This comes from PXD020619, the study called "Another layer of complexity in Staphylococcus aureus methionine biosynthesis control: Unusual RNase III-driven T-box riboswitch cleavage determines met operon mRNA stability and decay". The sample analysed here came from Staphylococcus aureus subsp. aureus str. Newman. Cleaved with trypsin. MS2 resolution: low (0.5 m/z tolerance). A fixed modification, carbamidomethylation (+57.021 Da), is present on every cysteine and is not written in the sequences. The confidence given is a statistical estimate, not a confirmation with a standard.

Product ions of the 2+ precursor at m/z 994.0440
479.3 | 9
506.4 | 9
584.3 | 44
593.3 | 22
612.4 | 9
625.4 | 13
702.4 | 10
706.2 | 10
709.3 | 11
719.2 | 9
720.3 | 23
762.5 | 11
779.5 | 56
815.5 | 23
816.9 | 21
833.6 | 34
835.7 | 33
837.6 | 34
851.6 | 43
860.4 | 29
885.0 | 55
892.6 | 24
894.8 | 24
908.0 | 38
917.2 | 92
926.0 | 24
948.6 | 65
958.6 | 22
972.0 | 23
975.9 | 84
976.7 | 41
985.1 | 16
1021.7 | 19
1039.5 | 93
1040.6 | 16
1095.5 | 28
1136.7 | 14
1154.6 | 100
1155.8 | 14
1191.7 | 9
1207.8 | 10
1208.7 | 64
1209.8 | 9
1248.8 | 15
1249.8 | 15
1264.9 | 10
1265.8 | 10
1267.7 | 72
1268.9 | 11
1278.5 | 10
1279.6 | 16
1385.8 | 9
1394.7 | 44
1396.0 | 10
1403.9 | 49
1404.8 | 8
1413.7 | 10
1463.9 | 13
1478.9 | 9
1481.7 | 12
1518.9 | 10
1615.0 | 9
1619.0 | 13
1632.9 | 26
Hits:
  AFK[Label:13C(6)15N(2)]NDK[Label:13C(6)15N(2)]IDFIWSHTLK[Label:13C(6)15N(2)]: 99%
Formula: C75[13C]18H139N17[15N]6O24
Backbone bonds with an ion: 14 of 15
Species: Staphylococcus aureus
Observed mass: 1986.073 Da
Order not shown by the fragments: T14-L15
Peaks accounted for:
479.3 | 9 <n/a>
506.4 | 9 <y4>
584.3 | 44 <b5>
593.3 | 22 <y5>
612.4 | 9 <n/a>
625.4 | 13 <n/a>
702.4 | 10 <b6-18>
706.2 | 10 <n/a>
709.3 | 11 <n/a>
719.2 | 9 <n/a>
720.3 | 23 <b6>
762.5 | 11 <y6-17>
779.5 | 56 <y6>
815.5 | 23 <b7-18>
816.9 | 21 <n/a>
833.6 | 34 <b7>
835.7 | 33 <n/a>
837.6 | 34 <n/a>
851.6 | 43 <n/a>
860.4 | 29 <n/a>
885.0 | 55 <y14^2+>
892.6 | 24 <y7>
894.8 | 24 <n/a>
908.0 | 38 <n/a>
917.2 | 92 <b15^2+>
926.0 | 24 <n/a>
948.6 | 65 <b8>
958.6 | 22 <y15^2+>
972.0 | 23 <n/a>
975.9 | 84 <n/a>
976.7 | 41 <n/a>
985.1 | 16 <parent-18^2+>
1021.7 | 19 <n/a>
1039.5 | 93 <y8>
1040.6 | 16 <y8 isotope>
1095.5 | 28 <b9>
1136.7 | 14 <y9-18>
1154.6 | 100 <y9>
1155.8 | 14 <y9 isotope>
1191.7 | 9 <b10-17>
1207.8 | 10 <n/a>
1208.7 | 64 <b10>
1209.8 | 9 <b10 isotope>
1248.8 | 15 <n/a>
1249.8 | 15 <n/a>
1264.9 | 10 <n/a>
1265.8 | 10 <n/a>
1267.7 | 72 <y10>
1268.9 | 11 <y10 isotope>
1278.5 | 10 <n/a>
1279.6 | 16 <n/a>
1385.8 | 9 <y11-18>
1394.7 | 44 <b11>
1396.0 | 10 <n/a>
1403.9 | 49 <y11>
1404.8 | 8 <y11 isotope>
1413.7 | 10 <n/a>
1463.9 | 13 <b12-18>
1478.9 | 9 <n/a>
1481.7 | 12 <b12>
1518.9 | 10 <y12>
1615.0 | 9 <n/a>
1619.0 | 13 <b13>
1632.9 | 26 <y13>